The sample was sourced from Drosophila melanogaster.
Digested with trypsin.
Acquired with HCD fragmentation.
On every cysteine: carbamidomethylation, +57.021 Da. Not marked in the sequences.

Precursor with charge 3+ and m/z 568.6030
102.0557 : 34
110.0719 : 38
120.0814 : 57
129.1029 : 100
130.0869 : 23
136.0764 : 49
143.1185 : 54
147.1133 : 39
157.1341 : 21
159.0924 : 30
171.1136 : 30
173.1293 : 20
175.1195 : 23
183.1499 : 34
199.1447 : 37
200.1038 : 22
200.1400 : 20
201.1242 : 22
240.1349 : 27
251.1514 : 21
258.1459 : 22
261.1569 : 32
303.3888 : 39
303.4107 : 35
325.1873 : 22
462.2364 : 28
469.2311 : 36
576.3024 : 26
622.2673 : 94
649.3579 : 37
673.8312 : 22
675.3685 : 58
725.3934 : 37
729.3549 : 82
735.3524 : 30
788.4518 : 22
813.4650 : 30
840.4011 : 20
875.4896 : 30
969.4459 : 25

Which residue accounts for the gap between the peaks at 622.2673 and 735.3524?
The spacing of 113.0851 matches leucine or isoleucine (L/I), whose residue mass is 113.0841.

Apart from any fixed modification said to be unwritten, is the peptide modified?
No modifications to list.

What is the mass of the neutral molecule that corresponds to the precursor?
M = (m/z − 1.00728) × 3 = 1702.787 Da.

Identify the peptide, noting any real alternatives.
AQIHEFNEICWEK
Posterior probability: 99%

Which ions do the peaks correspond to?
102.0557  E immonium
110.0719  H immonium
120.0814  F immonium
129.1029  y1-H2O
130.0869  y1-NH3
147.1133  y1
159.0924  W immonium
200.1038  b2
258.1459  y2-H2O
462.2364  y3
622.2673  y4
735.3524  y5
840.4011  b7
969.4459  b8